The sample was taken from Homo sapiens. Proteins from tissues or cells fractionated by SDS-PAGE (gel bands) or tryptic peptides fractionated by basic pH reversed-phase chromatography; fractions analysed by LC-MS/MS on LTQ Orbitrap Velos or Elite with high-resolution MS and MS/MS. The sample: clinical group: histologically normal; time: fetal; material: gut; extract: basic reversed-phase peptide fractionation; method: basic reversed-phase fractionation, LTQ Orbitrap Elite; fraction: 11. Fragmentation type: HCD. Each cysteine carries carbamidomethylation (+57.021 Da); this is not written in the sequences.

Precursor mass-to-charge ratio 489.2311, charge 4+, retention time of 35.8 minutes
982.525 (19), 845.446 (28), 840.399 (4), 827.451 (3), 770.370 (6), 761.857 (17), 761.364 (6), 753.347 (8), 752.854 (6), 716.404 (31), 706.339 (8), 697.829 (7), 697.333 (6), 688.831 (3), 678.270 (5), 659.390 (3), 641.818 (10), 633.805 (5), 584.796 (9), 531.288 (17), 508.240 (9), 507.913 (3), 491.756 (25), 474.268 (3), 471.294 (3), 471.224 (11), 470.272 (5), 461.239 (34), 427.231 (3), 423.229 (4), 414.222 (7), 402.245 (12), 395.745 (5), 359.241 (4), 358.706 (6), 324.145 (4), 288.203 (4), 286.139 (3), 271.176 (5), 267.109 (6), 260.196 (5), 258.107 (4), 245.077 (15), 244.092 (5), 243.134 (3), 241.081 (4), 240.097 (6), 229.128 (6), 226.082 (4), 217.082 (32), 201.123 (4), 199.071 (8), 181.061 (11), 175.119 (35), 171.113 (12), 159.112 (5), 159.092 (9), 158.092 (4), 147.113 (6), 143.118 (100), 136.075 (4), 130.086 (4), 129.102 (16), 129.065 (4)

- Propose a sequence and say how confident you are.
  * GIDEQENWHEGKENIR | 0.99

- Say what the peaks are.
  a2 143.118
y1-NH3 158.092
imm. W 159.092
b2 171.113
y1 175.119
int. DE-CO 217.082
int. EN-H2O 226.082
int. EQ-H2O 240.097
int. EN 244.092
int. DE 245.077
int. EQ 258.107
int. HE 267.109
y2-NH3 271.176
b3 286.139
y2 288.203
int. WH 324.145
y6++ 358.706
y3 402.245
y7-H2O++ 414.222
y7++ 423.229
y11+++ 471.224
y8++ 491.756
y4 531.288
y9++ 584.796
y10++ 641.818
y5 659.390
y11-H2O++ 697.333
y11-NH3++ 697.829
y11++ 706.339
y6 716.404
y12-H2O++ 761.364
y12-NH3++ 761.857
y12++ 770.370
y7 845.446

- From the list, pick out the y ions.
  y1, y2, y3, y4, y5, y6, y7, y8, y9, y10, y11 and y12.

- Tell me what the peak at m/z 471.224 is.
  m/z 471.224 corresponds to y11+++, i.e. the last 11 residues (ENWHEGKENIR), charge 3+.